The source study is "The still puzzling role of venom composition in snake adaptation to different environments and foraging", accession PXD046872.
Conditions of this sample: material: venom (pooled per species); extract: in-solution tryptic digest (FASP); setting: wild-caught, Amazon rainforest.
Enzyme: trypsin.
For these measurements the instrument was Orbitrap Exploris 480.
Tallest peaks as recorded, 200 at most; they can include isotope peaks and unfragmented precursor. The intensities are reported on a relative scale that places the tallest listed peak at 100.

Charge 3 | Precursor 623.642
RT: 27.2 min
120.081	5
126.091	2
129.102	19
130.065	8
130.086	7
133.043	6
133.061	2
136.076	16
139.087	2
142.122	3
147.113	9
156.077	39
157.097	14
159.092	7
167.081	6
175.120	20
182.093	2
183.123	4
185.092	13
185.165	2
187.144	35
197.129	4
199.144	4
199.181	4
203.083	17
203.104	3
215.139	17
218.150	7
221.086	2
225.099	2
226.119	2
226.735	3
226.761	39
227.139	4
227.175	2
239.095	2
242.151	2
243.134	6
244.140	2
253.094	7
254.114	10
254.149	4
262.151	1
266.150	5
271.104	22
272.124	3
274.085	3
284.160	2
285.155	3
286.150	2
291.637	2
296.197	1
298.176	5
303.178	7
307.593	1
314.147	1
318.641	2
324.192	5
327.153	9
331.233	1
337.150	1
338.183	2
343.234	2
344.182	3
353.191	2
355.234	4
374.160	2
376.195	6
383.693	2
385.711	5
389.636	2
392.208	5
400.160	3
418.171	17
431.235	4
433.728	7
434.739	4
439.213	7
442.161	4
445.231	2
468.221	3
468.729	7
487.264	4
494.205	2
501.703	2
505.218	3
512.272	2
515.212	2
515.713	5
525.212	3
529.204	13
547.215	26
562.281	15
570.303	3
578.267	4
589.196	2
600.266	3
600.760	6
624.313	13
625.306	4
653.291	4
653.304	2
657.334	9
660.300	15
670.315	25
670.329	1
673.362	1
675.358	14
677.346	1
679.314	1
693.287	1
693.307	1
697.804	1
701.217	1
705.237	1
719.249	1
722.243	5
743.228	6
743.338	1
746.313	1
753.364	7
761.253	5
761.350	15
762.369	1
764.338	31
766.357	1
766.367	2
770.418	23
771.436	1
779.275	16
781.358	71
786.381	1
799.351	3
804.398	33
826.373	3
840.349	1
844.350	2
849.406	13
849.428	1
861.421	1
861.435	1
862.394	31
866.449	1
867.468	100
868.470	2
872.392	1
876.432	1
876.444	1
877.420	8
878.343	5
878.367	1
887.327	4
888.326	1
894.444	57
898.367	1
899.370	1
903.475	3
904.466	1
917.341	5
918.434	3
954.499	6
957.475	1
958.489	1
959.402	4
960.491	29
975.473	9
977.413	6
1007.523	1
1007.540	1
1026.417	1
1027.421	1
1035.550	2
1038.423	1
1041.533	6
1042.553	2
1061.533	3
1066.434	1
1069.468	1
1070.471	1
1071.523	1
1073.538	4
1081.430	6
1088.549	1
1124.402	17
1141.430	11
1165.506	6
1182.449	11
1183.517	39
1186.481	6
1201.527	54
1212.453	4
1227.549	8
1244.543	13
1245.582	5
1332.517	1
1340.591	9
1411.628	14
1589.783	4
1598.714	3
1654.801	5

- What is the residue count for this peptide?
  The peptide is 16 residues long.

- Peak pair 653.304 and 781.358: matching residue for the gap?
  The spacing comes out at 128.054. That corresponds to glutamine (Q), residue mass 128.059.

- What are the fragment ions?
  120.081 F immonium, 156.077 y1, 253.094 y2-H2O, 271.104 y2, 291.637 b5++, 314.147 internal-NAQ, 318.641 b6-NH3++, 327.153 b6++, 344.182 internal-TIE, 353.191 b3, 355.234 internal-QLL, 400.160 y3-H2O, 418.171 y3, 439.213 b8-NH3++, 445.231 internal-TTIE, 468.221 b4, 529.204 y4-H2O, 547.215 y4, 625.306 a6, 653.304 b6, 660.300 y5, 743.338 y6-H2O, 753.364 a7, 761.350 y6, 764.338 b7-NH3, 781.358 b7, 862.394 y7, 866.449 a8, 876.432 b8-H2O, 877.420 b8-NH3, 894.444 b8, 957.475 y8-H2O, 975.473 y8, 1007.523 b9

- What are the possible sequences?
  KSHDNAQLLTTIEFDH - near certain